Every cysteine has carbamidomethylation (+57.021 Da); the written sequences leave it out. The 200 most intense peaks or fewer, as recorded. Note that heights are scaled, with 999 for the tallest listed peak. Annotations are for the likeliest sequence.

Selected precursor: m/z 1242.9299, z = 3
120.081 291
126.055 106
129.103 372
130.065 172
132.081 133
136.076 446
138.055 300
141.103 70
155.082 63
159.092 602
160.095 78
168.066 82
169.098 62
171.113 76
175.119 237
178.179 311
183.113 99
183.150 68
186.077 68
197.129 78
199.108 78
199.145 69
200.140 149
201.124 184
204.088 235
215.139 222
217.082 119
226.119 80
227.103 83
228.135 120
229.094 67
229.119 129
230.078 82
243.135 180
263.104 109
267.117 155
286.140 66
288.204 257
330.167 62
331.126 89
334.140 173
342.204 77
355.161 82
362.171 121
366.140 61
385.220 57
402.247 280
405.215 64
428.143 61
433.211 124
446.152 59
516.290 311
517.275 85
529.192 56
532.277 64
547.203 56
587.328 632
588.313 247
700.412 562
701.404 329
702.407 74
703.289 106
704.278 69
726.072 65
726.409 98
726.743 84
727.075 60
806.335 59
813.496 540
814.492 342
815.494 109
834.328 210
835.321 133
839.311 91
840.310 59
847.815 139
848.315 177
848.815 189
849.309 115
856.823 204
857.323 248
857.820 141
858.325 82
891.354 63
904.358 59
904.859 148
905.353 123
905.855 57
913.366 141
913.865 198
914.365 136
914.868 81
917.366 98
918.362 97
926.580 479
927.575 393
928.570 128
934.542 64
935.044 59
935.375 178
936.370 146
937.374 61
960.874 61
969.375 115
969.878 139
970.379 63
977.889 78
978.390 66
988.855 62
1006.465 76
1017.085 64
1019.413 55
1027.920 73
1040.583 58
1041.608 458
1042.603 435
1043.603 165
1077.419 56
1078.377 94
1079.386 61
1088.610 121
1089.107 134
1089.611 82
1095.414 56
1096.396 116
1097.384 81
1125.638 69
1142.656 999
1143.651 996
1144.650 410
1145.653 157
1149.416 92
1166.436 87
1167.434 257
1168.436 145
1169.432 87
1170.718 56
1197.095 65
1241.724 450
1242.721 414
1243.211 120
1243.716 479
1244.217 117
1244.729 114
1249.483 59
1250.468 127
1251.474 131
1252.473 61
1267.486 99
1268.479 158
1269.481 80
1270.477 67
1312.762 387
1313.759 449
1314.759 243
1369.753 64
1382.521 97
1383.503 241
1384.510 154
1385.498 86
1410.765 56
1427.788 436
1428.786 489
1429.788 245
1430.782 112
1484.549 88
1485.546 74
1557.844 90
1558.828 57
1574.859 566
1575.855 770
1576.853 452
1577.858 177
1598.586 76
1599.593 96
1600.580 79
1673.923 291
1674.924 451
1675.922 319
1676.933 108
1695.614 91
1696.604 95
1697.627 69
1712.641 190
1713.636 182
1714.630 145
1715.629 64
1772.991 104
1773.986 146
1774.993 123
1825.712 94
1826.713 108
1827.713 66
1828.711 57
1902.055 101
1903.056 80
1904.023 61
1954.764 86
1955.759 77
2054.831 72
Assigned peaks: none made
Match: not identified
Precursor neutral mass: 3725.768 Da

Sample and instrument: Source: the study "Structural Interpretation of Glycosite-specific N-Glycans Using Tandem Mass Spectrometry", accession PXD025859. Recorded for this sample: organism: Mus musculus; material: brain; treatment: sialidase. Digestion protease: trypsin. Instrument and fragmentation method: Orbitrap Fusion Lumos, HCD.